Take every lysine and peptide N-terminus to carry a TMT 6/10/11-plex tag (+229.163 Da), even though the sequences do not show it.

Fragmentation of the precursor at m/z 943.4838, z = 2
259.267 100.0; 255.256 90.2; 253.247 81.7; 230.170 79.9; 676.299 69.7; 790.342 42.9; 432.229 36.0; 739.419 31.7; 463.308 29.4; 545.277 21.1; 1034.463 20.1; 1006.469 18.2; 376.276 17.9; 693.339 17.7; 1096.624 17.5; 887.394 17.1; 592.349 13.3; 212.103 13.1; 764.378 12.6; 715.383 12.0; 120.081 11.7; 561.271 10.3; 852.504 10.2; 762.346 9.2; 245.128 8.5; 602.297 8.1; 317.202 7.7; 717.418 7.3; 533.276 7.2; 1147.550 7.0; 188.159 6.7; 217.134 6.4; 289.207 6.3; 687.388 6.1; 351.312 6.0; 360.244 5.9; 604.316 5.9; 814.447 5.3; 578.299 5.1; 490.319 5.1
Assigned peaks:
376.276 → y1
463.308 → y2
592.349 → y3
739.419 → y4
852.504 → y5
1096.624 → y7
317.202 → b1
432.229 → b2
561.271 → b3
676.299 → b4
790.342 → b5
887.394 → b6
1034.463 → b7
1147.550 → b8
289.207 → a1
533.276 → a3
762.346 → a5
1006.469 → a7
212.103 → internal-NP
217.134 → internal-PF-CO
245.128 → internal-PF
120.081 → imm(F)
230.170 → intact tag
Shortlist:
#1 SDQ[Deamidated]DNPFIFESK	near certain
Modifications: deamidation on Q3; Formula: C79[13C]8H130N16[15N]2O28; Calculated mass: 1884.9511 Da; Precursor mass error: +1.0 ppm; Explained intensity: 55%; Neutral mass: 1884.953 Da; Order not shown by the fragments: none

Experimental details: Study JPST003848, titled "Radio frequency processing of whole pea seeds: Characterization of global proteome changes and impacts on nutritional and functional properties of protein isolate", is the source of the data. In terms of species, the sample is from Lathyrus oleraceus subsp. oleraceus. Sample conditions: material: seed protein isolate. enzyme=trypsin. Instrument of acquisition: Q Exactive.